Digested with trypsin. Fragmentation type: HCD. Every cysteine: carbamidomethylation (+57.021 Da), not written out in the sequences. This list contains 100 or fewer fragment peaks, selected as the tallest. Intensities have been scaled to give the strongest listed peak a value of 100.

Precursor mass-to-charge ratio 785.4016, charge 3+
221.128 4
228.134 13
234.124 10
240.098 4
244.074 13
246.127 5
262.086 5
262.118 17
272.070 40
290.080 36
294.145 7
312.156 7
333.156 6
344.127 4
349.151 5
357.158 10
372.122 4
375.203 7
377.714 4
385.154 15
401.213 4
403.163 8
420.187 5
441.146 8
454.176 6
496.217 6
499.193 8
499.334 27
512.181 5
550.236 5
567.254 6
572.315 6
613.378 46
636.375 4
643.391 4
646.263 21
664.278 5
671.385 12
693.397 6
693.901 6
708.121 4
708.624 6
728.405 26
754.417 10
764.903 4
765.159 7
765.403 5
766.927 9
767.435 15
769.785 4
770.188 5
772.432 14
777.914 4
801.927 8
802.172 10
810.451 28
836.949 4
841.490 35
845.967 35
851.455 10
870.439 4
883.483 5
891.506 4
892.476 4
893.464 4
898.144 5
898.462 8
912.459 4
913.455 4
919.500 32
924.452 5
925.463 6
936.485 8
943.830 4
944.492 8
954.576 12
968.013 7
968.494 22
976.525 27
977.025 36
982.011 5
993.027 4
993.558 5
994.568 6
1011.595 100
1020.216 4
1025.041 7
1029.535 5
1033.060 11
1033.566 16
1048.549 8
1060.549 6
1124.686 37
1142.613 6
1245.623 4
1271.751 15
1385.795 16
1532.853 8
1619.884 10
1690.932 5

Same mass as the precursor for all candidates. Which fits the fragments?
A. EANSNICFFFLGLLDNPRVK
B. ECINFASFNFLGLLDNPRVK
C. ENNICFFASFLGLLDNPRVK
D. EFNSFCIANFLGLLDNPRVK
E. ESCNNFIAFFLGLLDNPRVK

Choose B, ECINFASFNFLGLLDNPRVK. Matching b and y ions: 10 for A, 23 for B, 9 for C, 11 for D and 9 for E.

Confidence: near certain, 99%
Peak assignments: 499.334 (y(4)); 613.378 (y(5)); 728.405 (y(6)); 841.490 (y(7)); 954.576 (y(8)); 1011.595 (y(9)); 1124.686 (y(10)); 1271.751 (y(11)); 636.375 (y(11)^2); 1385.795 (y(12)); 693.397 (y(12)^2); 1532.853 (y(13)); 766.927 (y(13)^2); 1619.884 (y(14)); 810.451 (y(14)^2); 1690.932 (y(15)); 845.967 (y(15)^2); 919.500 (y(16)^2); 976.525 (y(17)^2); 1033.060 (y(18)^2); 290.080 (b(2)); 403.163 (b(3)); 664.278 (b(5)); 994.568 (y(9)-NH3); 801.927 (y(14)-NH3^2); 836.949 (y(15)-H2O^2); 968.013 (y(17)-NH3^2); 272.070 (b(2)-H2O); 385.154 (b(3)-H2O); 499.193 (b(4)-H2O); 646.263 (b(5)-H2O); 262.086 (a(2)); 228.134 (internal IN); 234.124 (internal NF-CO); 262.118 (internal NF); 333.156 (internal NFA); 349.151 (internal SFN); 375.203 (internal INF); 420.187 (internal NFAS); 496.217 (internal SFNF); 693.901 (y(12)^2+i); 767.435 (y(13)^2+i); 977.025 (y(17)^2+i); 1033.566 (y(18)^2+i)